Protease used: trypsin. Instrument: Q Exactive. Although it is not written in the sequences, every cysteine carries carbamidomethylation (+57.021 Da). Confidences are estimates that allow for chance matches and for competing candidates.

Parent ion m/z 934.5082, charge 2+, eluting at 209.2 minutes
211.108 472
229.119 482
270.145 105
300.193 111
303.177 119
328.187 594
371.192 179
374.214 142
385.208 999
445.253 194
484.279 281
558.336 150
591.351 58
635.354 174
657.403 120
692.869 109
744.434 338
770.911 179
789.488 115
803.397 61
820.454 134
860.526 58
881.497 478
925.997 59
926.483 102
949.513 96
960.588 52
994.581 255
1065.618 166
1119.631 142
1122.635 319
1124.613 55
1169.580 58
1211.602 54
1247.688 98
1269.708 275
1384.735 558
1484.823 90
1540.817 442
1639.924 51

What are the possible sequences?
(+42.01)-SVVGVDFGALHSVIAAAGR
Estimated confidence: 99%

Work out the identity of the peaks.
[(385.208, "b4"), (328.187, "b3"), (1384.735, "y14"), (229.119, "b2"), (881.497, "y9"), (211.108, "b2-H2O"), (1540.817, "y16"), (744.434, "y8"), (1122.635, "y12"), (484.279, "b5"), (1269.708, "y13"), (994.581, "y10"), (445.253, "y5"), (371.192, "internal VGVD"), (770.911, "y16²⁺"), (635.354, "y13²⁺"), (1065.618, "y11"), (558.336, "y6"), (374.214, "y4"), (820.454, "y17²⁺"), (657.403, "y7"), (303.177, "y3"), (300.193, "a3"), (692.869, "y14²⁺"), (803.397, "b8"), (925.997, "precursor-NH3²⁺"), (1211.602, "b12")]